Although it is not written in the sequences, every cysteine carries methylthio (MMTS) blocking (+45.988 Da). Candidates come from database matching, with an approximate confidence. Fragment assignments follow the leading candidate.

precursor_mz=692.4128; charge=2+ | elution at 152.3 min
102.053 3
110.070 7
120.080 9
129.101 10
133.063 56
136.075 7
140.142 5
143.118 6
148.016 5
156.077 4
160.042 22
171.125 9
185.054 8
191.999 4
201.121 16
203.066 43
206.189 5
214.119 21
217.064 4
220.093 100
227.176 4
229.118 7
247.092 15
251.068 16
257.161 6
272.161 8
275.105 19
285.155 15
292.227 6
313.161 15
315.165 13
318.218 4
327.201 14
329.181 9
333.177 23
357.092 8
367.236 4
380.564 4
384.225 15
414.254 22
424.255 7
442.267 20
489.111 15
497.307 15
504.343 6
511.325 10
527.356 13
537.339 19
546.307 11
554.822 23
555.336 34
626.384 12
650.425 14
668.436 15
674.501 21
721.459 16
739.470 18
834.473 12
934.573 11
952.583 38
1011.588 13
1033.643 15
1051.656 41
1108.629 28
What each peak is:
- 133.063: y1 +N
- 220.093: y2 +S
- 333.177: y3 +L
- 272.161: b3 +LGT
- 329.181: b4 +G
- 442.267: b5 +L
- 668.436: b7 +LL
- 739.470: b8 +A
- 952.583: b10 +VN
- 1051.656: b11 +V
- 203.066: y2-NH3
- 315.165: y3-H2O
- 424.255: b5-H2O
- 537.339: b6-H2O
- 650.425: b7-H2O
- 721.459: b8-H2O
- 934.573: b10-H2O
- 1033.643: b11-H2O
- 143.118: a2
- 214.119: int VN
- 227.176: int LL
- 285.155: int AVN
- 327.201: int NVL
- 384.225: int AVNV
Putative peptide: LGTGLLLAVNVLSN
ID confidence: 99%
Other contenders: none
Modified residues: none | Calculated monoisotopic mass: 1382.8133 Da | Precursor mass error: -1.6 ppm | Intensity explained: 54% | Cleavages seen: 9 of 13 | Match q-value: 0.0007 | Measured neutral mass: 1382.811 Da | Cleavage: one end was not made by the enzyme

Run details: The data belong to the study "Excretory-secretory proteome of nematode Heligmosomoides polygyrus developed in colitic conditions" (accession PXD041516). The biological material was derived from Heligmosomoides polygyrus bakeri. Digestion: trypsin. Data were collected on LTQ Orbitrap Elite.